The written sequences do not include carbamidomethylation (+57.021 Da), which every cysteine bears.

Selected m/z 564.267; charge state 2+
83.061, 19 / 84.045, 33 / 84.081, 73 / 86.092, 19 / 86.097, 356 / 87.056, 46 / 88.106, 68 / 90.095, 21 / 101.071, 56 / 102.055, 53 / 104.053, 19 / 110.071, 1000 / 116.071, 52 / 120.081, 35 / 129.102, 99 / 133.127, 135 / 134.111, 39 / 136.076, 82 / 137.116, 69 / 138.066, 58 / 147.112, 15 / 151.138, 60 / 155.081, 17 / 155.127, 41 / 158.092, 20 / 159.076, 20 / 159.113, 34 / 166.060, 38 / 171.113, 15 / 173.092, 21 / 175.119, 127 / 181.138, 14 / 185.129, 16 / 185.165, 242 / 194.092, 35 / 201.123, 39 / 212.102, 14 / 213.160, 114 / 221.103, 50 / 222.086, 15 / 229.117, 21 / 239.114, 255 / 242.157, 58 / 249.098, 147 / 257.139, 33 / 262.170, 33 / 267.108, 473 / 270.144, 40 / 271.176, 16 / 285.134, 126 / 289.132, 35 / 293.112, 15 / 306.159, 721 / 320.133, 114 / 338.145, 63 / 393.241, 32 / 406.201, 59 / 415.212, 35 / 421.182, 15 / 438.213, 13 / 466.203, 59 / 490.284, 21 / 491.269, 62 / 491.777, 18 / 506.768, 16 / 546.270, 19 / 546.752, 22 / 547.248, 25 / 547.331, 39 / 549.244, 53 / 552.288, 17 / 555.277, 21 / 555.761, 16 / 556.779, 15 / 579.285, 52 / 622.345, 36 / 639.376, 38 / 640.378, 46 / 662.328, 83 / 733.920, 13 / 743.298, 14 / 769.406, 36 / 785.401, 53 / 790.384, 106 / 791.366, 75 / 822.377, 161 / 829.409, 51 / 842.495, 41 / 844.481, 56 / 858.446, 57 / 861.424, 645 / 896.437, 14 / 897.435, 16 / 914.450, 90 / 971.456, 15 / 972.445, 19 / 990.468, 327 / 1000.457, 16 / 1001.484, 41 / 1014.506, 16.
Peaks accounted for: 175.119 (y1 +R), 306.159 (y2 +M), 421.182 (y3 +D), 549.244 (y4 +Q), 662.328 (y5 +I), 790.384 (y6 +Q), 861.424 (y7 +A), 990.468 (y8 +E), 267.108 (b2 +HE), 338.145 (b3 +A), 466.203 (b4 +Q), 579.285 (b5 +I), 822.377 (b7 +QD), 158.092 (y1-NH3), 289.132 (y2-NH3), 972.445 (y8-H2O), 249.098 (b2-H2O), 320.133 (b3-H2O), 239.114 (a2), 84.045 (imm(E-H2O)), 86.097 (imm(L/I)), 101.071 (imm(Q)), 102.055 (imm(E)), 104.053 (imm(M)), 110.071 (imm(H))
Top hit: HEAQIQDMR (prob. 99%)
Modified residues: none | Molecular formula: C45H74N16O16S

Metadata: Source organism: Homo sapiens. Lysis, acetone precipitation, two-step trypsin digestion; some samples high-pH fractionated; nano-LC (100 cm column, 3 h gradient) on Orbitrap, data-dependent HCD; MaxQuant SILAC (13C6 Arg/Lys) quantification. Experimental condition: strain: HCA2-hTert; material: primary fibroblasts; genotype: ATG5 knockout; treatment: heavy SILAC labeling (13C6 Arg, 13C6 Lys); time: 4 days of labeling; medium: SILAC MEM with 15% dialyzed FBS; setting: confluent quiescent culture; fraction: 2. Acquired with HCD fragmentation.